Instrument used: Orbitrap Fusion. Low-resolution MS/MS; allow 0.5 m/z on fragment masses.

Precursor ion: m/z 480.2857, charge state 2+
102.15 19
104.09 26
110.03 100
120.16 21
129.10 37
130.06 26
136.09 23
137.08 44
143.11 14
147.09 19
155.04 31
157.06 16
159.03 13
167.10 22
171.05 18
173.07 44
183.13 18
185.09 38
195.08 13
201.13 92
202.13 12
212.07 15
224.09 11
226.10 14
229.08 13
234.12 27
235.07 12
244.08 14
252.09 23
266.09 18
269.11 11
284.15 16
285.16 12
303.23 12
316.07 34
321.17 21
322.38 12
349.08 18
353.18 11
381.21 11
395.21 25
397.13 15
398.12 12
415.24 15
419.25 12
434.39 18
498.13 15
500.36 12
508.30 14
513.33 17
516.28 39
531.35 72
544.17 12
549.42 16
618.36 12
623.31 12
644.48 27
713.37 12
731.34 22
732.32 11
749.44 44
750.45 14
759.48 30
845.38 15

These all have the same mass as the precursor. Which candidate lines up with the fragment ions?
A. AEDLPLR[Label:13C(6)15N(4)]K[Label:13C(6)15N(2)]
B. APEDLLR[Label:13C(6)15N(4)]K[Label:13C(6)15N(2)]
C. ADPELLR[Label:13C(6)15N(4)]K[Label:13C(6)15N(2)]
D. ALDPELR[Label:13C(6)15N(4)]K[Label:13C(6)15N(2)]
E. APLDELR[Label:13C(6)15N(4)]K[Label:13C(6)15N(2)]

A, sequence AEDLPLR[Label:13C(6)15N(4)]K[Label:13C(6)15N(2)].

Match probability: 99%
Annotation: 201.13 [b2] | 531.35 [y4] | 173.07 [a2] | 137.08 [y1-18] | 316.07 [b3] | 155.04 [y1] | 759.48 [y6] | 644.48 [y5] | 321.17 [y2] | 434.39 [y3] | 183.13 [b2-18] | 508.30 [b5-18] | 303.23 [y2-18]